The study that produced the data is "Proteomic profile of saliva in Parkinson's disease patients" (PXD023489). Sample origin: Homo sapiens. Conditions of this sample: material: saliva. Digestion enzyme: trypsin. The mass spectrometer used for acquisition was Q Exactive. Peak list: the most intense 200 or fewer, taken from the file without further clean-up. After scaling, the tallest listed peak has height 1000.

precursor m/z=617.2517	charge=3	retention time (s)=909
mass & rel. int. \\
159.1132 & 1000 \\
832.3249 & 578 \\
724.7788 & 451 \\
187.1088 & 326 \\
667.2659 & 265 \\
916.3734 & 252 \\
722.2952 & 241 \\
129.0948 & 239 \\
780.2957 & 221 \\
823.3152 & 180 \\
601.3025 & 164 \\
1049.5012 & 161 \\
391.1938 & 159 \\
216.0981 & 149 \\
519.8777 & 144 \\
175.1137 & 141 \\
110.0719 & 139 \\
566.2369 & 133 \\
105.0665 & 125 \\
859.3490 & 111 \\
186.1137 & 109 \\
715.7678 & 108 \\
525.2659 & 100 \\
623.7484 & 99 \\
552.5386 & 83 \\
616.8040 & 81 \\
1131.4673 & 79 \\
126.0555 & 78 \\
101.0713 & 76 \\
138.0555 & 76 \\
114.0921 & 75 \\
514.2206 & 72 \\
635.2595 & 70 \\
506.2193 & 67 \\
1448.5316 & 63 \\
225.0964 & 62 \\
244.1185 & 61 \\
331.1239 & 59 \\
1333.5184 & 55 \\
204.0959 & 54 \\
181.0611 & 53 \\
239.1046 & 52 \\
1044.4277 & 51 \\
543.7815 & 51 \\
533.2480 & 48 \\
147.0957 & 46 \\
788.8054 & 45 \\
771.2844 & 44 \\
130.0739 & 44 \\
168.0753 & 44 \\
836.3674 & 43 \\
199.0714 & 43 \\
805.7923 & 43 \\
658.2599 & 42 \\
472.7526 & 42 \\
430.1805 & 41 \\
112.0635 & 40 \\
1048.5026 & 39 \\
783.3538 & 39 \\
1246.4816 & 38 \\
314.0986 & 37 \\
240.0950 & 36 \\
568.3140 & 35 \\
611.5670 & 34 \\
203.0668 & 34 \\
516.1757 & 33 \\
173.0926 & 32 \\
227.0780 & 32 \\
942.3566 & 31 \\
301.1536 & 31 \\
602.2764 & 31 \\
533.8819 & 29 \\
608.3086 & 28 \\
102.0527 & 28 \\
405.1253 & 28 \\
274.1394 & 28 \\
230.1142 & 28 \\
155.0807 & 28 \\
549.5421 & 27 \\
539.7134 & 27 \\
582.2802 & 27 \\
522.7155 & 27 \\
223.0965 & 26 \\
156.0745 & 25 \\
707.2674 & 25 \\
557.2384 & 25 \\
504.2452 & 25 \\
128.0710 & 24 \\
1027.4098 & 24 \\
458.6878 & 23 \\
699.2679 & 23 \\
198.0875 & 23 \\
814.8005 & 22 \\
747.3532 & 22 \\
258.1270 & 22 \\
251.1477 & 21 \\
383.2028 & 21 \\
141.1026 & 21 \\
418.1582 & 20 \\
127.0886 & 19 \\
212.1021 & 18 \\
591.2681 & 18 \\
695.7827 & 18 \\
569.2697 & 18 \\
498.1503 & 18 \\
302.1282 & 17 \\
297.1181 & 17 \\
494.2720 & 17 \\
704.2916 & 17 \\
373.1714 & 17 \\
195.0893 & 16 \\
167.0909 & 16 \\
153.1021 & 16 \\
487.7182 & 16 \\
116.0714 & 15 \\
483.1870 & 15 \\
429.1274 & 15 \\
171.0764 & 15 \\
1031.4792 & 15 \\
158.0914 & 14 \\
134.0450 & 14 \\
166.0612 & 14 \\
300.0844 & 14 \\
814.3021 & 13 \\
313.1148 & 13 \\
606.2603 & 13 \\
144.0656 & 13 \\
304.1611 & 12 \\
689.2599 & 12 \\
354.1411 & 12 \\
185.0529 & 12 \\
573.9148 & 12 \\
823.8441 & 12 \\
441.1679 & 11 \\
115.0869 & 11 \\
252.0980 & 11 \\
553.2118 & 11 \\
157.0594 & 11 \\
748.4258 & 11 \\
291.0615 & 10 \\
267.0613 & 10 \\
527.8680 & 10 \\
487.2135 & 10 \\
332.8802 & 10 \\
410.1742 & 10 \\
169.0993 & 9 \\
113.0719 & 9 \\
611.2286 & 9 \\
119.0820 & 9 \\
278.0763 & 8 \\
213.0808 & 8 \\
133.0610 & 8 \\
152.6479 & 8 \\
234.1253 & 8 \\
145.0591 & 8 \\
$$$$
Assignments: 101.0713 is imm Q; 110.0719 is imm H; 158.0914 is y1-NH3; 159.1132 is a2; 167.0909 is GH-CO internal; 169.0993 is b2-H2O; 187.1088 is b2; 195.0893 is GH internal; 198.0875 is SQ-H2O internal; 203.0668 is DS internal; 216.0981 is SQ internal; 225.0964 is HS internal; 274.1394 is b3; 304.1611 is y2; 313.1148 is SQD-H2O internal; 331.1239 is SQD internal; 354.1411 is HSE internal; 391.1938 is y3; 405.1253 is DSDS internal; 410.1742 is SQGH internal; 418.1582 is SQDS internal; 430.1805 is y7²⁺; 458.6878 is y8²⁺; 506.2193 is y4; 522.7155 is y9²⁺; 557.2384 is y10-H2O²⁺; 566.2369 is y10²⁺; 611.5670 is p-NH3³⁺; 623.7484 is y11²⁺; 635.2595 is y5; 658.2599 is y12-H2O²⁺; 667.2659 is y12²⁺; 704.2916 is y6-H2O; 715.7678 is y13-H2O²⁺; 722.2952 is y6; 724.7788 is y13²⁺; 780.2957 is y14-NH3²⁺; 788.8054 is y14²⁺; 823.3152 is y15-H2O²⁺; 832.3249 is y15²⁺; 859.3490 is y7; 916.3734 is y8; 1027.4098 is y9-NH3; 1044.4277 is y9; 1131.4673 is y10; 1246.4816 is y11; 1333.5184 is y12; 1448.5316 is y13
Sequence: SVSQDSDSQGHSEDSER
Chance of being right: 0.99
Modifications: none
Formula: C69H108N24O36
Bond coverage: 14 of 16
Taxon: Homo sapiens
Neutral mass: 1848.733 Da
Specificity: one end was not made by the enzyme